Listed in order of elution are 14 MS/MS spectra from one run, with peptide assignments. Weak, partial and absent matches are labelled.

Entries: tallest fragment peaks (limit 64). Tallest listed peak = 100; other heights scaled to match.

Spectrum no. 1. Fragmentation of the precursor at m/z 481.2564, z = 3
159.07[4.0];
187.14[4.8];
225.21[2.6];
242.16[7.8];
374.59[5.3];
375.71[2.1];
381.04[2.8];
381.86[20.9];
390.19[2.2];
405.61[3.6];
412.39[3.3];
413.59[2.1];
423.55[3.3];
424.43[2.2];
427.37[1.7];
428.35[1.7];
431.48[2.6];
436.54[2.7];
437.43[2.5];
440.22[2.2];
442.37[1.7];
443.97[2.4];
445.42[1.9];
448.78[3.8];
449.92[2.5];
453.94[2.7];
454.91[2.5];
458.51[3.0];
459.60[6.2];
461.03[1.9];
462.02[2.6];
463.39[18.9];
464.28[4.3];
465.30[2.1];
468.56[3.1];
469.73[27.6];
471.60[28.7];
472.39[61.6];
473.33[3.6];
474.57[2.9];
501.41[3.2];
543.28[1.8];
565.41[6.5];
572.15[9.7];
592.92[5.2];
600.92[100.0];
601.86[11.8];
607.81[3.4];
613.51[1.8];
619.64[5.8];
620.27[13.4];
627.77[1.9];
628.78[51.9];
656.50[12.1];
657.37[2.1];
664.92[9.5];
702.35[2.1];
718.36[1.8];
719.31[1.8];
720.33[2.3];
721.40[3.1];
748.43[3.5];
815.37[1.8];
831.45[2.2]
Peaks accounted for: 628.78: y(5), 501.41: y(8)++ +MQN, 565.41: y(9)++ +Q, 600.92: y(10)++ +A, 664.92: y(11)++ +Q, 242.16: b(2) +LQ, 572.15: b(5) +AQM, 471.60: b(8)++ +QNK, 656.50: y(11)-NH3++
Likeliest peptide: LQAQMQNKPQQK
Confidence in the match: 0.65
Could also be: none close

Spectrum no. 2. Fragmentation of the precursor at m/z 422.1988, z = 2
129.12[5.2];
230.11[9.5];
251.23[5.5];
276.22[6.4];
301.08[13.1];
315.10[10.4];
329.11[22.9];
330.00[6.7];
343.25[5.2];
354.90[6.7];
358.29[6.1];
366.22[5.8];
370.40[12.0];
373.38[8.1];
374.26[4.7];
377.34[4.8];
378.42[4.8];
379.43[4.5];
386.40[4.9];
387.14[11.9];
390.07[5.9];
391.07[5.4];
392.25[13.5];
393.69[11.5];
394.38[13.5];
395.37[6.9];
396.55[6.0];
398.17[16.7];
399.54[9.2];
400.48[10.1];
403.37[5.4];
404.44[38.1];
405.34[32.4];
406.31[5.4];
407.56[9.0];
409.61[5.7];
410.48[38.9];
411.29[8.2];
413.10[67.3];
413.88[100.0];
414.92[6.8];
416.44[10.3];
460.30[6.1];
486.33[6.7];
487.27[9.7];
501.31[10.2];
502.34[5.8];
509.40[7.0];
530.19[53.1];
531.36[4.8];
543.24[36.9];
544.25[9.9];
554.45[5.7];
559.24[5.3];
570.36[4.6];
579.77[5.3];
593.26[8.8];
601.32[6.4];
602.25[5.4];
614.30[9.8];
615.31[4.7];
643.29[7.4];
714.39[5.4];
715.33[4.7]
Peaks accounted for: no assignments
Likeliest peptide: no confident match

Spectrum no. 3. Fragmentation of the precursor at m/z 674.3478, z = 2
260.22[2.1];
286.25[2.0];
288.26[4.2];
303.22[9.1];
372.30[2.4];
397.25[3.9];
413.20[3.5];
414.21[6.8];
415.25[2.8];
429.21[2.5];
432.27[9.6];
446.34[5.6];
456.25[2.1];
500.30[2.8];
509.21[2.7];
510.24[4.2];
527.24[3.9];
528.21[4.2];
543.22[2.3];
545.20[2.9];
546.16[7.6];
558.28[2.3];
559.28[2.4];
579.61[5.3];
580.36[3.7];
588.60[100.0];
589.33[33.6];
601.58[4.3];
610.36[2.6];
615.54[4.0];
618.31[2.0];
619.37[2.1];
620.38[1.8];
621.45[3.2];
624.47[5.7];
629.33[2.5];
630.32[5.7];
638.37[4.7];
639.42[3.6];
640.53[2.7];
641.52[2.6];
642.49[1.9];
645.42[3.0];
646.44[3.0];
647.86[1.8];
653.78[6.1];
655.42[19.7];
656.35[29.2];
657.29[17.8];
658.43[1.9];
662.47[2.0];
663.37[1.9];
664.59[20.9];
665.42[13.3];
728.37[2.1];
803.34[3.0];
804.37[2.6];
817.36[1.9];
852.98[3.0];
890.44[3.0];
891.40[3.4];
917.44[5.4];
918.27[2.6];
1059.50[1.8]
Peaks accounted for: no assignments
Likeliest peptide: no reliable match

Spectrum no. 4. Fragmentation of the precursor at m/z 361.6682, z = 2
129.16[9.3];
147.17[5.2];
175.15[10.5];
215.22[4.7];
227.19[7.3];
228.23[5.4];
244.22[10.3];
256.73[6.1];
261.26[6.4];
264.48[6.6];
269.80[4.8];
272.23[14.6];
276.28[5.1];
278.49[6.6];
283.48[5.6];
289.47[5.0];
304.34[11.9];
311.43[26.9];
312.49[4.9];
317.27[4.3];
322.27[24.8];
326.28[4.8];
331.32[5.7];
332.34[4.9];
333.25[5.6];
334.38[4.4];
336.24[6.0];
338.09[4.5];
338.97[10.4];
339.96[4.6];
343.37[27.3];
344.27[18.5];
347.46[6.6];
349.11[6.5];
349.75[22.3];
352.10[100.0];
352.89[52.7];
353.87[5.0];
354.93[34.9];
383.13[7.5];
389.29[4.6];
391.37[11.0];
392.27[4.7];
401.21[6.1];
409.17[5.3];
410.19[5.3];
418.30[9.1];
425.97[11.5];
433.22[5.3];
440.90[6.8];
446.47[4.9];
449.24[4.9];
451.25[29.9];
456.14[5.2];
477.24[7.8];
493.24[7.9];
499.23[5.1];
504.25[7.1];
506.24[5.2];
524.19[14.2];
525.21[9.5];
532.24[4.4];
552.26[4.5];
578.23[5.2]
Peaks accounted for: no assignments
Likeliest peptide: none found

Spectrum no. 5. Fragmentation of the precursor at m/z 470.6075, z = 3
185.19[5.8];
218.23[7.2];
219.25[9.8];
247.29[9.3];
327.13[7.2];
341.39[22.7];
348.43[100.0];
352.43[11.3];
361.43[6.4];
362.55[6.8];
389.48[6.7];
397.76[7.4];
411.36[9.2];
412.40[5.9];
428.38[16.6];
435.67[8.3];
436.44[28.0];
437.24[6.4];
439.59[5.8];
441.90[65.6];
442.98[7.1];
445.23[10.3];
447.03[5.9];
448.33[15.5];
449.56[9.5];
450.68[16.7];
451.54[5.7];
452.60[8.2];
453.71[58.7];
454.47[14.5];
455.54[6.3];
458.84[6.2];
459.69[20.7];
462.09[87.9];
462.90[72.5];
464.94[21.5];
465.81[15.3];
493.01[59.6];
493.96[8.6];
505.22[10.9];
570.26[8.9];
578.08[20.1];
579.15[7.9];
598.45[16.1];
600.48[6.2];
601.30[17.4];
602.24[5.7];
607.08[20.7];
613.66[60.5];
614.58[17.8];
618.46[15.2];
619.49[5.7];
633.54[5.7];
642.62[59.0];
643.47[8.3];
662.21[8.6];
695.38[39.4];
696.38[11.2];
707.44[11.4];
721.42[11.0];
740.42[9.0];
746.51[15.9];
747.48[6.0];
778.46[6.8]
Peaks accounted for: no assignments
Likeliest peptide: unassigned

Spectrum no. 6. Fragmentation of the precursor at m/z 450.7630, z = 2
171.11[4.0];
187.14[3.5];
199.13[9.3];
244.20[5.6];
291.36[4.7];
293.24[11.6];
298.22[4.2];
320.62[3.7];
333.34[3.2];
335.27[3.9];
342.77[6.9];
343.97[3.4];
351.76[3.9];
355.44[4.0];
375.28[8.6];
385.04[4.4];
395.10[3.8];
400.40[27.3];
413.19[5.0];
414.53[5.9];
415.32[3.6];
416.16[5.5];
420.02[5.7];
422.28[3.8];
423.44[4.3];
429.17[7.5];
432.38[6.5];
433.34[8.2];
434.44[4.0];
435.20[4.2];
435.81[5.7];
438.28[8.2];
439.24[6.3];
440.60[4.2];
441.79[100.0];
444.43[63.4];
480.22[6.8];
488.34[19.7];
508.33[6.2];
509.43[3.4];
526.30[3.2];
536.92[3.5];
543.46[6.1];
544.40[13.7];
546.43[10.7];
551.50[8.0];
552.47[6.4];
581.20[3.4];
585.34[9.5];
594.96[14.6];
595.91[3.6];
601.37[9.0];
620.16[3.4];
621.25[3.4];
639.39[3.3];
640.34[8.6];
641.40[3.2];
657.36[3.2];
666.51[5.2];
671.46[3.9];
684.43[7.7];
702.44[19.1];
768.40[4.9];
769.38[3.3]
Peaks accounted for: 244.20: y(2) +PK, 375.28: y(3) +M, 488.34: y(4) +I, 601.37: y(5) +I, 702.44: y(6) +T, 400.40: y(7)++ +P, 199.13: b(2) +TP, 413.19: b(4) +TI, 526.30: b(5) +I, 657.36: b(6) +M, 684.43: y(6)-H2O, 508.33: b(5)-H2O, 639.39: b(6)-H2O, 171.11: a(2), 441.79: parent-H2O++
Likeliest peptide: TPTIIMPK
Confidence in the match: 0.90
Could also be: none close
Chemical formula: C41H73N9O11S; Order taken from the database: P7-K8

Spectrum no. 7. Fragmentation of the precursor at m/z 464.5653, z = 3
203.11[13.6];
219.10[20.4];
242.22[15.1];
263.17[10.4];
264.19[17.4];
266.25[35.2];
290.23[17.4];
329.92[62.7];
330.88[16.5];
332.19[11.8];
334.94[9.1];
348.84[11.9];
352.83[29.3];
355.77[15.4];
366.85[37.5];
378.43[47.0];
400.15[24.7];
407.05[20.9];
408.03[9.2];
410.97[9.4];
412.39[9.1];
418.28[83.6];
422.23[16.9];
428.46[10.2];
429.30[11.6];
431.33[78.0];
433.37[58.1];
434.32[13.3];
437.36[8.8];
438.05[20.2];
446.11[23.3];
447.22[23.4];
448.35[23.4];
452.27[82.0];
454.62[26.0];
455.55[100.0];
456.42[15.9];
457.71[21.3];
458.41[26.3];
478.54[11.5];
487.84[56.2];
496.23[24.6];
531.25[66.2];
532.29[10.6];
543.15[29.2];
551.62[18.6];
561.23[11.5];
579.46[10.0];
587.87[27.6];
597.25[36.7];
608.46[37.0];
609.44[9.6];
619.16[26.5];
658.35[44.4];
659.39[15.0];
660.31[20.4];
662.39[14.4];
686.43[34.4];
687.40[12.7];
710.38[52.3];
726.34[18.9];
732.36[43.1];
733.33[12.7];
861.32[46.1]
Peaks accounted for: 290.23: y(2) +DR, 418.28: y(3) +Q, 531.25: y(4) +I, 266.25: y(4)++, 660.31: y(5) +E, 407.05: b(3) +KDY, 619.16: b(5) +PD, 732.36: b(6) +L, 366.85: b(6)++, 861.32: b(7) +E, 431.33: b(7)++, 487.84: b(8)++ +I, 400.15: y(3)-H2O, 532.29: y(4) iso1, 733.33: b(6) iso1
Likeliest peptide: KDYPDLEIQDR
Confidence in the match: 0.90
Could also be: none close
Chemical formula: C60H94N16O22; Order taken from the database: K1-Y3, P4-D5, D10-R11

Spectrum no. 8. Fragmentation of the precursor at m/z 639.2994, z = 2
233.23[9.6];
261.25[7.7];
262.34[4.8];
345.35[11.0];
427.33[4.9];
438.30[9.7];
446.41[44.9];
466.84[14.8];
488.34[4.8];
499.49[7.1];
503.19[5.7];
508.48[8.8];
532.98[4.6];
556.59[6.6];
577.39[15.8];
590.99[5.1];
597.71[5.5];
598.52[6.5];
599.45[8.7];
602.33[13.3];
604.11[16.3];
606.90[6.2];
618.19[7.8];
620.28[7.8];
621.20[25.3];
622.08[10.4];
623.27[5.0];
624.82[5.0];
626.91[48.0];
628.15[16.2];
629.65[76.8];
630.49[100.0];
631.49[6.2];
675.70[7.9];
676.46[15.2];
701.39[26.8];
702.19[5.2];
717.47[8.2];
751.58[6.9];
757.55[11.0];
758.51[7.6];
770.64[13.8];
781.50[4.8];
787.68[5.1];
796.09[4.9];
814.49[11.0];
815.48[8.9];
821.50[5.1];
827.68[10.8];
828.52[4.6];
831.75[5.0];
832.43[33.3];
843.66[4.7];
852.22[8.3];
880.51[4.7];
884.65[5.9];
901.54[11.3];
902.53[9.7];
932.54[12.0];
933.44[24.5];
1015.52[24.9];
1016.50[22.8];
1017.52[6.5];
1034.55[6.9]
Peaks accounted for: 345.35: y(3) +PTK, 446.41: y(4) +T, 577.39: y(5) +M, 676.46: y(6) +V, 503.19: b(4), 602.33: b(5) +V, 701.39: b(6) +V, 832.43: b(7) +M, 933.44: b(8) +T, 757.55: y(7)-H2O, 508.48: y(9)-H2O++, 814.49: b(7)-H2O, 630.49: parent-H2O++, 702.19: b(6) iso1
Likeliest peptide: (ac)-SDEEVVMTPTK
Confidence in the match: 0.75
Could also be: none close

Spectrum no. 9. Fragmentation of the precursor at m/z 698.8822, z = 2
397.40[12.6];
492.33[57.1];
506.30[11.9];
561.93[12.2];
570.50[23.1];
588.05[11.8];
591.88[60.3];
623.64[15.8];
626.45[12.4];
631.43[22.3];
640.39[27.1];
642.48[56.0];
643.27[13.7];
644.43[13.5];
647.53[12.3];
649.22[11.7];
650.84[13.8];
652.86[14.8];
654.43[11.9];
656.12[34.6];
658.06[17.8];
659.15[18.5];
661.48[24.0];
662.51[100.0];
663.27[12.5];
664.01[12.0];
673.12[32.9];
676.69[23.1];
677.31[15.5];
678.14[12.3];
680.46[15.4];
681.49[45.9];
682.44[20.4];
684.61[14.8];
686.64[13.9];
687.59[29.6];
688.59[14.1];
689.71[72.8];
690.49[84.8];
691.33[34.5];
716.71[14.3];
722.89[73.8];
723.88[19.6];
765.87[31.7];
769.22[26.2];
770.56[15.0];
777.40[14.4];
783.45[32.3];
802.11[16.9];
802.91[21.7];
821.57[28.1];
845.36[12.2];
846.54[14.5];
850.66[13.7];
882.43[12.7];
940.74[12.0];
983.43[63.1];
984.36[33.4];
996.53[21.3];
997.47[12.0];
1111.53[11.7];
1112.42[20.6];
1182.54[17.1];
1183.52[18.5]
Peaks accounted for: no assignments
Likeliest peptide: unknown

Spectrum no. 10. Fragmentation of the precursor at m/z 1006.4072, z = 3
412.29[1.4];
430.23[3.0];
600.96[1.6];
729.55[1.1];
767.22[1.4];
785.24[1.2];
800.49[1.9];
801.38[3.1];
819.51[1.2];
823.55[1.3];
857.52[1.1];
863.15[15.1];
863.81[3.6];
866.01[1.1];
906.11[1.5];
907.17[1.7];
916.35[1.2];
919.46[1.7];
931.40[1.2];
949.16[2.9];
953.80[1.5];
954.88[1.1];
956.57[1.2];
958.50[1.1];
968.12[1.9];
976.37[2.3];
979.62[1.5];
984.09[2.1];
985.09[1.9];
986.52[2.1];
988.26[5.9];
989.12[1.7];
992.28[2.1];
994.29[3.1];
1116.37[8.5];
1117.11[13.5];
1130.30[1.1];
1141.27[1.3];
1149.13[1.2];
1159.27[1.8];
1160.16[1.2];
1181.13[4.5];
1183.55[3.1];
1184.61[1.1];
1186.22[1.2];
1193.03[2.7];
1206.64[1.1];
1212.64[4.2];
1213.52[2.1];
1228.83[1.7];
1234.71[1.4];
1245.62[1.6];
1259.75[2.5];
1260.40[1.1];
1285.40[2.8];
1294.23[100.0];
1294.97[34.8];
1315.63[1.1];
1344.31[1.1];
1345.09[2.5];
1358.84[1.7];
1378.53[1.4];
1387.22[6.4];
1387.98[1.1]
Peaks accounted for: no assignments
Likeliest peptide: unidentified

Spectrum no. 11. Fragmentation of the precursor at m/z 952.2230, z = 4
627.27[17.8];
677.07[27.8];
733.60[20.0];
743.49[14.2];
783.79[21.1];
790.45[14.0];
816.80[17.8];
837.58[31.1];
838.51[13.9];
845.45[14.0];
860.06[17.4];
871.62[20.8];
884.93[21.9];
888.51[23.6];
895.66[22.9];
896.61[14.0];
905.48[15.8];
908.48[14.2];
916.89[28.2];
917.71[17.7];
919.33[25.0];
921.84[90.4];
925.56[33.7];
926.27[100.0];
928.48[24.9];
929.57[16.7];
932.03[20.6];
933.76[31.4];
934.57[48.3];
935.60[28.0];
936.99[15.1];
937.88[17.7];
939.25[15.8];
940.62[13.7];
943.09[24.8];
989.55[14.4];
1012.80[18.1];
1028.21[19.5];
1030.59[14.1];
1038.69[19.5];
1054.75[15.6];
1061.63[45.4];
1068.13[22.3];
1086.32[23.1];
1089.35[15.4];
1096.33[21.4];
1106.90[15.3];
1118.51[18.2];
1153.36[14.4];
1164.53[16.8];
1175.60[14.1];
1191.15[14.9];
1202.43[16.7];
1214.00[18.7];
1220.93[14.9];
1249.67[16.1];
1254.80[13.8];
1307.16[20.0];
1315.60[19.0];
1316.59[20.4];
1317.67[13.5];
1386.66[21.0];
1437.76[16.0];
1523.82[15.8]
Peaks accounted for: no assignments
Likeliest peptide: unidentified

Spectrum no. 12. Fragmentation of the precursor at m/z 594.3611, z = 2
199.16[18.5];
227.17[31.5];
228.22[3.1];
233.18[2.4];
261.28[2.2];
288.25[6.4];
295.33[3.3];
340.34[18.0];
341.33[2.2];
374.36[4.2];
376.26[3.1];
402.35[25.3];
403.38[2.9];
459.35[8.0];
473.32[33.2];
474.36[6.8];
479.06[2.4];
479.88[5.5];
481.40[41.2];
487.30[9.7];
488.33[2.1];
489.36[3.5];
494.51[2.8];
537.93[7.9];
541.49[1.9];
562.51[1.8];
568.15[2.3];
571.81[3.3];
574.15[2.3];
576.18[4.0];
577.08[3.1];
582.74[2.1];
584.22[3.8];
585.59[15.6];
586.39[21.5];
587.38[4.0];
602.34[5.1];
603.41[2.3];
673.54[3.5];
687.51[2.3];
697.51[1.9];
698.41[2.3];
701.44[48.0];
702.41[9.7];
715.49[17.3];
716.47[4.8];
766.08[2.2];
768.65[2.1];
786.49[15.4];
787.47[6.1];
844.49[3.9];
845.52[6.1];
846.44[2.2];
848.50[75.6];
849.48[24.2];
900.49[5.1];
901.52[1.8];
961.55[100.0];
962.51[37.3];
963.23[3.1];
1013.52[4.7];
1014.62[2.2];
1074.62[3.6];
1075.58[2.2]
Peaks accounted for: no assignments
Likeliest peptide: none found

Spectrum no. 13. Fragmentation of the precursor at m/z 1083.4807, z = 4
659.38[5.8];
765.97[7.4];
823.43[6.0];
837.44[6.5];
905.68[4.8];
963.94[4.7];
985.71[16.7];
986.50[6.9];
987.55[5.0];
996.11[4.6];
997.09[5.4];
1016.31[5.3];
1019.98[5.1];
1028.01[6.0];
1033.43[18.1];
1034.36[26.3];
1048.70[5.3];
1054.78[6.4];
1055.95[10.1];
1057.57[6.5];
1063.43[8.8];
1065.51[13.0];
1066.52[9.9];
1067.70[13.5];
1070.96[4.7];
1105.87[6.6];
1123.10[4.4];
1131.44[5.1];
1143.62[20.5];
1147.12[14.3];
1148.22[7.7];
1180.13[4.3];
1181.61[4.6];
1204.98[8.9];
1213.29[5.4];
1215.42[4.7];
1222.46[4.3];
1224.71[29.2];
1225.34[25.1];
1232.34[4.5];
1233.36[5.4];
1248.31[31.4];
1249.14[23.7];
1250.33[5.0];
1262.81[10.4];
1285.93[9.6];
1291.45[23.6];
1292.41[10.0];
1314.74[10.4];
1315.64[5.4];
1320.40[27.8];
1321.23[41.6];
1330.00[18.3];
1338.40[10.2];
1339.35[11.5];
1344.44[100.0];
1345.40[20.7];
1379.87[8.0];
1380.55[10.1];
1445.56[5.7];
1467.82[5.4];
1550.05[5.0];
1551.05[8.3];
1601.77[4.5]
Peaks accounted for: no assignments
Likeliest peptide: unassigned

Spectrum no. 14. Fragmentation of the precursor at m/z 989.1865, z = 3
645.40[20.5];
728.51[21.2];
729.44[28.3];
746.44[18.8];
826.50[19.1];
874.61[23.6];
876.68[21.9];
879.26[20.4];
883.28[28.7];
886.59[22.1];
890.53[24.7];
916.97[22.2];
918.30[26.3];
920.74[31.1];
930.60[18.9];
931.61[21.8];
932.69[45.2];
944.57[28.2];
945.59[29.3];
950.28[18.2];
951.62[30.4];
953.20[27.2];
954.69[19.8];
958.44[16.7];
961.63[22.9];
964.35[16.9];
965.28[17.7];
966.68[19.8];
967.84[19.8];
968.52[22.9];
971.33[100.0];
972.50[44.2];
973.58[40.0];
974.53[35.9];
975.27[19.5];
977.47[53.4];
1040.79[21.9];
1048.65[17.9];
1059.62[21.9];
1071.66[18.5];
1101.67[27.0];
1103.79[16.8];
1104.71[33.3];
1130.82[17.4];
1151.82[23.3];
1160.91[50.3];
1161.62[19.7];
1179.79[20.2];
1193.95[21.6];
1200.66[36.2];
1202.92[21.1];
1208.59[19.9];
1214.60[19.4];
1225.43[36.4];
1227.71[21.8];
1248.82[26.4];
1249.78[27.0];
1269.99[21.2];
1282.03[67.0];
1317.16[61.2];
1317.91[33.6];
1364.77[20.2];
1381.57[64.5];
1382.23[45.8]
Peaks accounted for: no assignments
Likeliest peptide: no peptide assigned

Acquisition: Sample from Magallana gigas. Proteolysis was carried out with trypsin. Fragmentation = CID. Expect fragment mass errors of up to 0.5 m/z.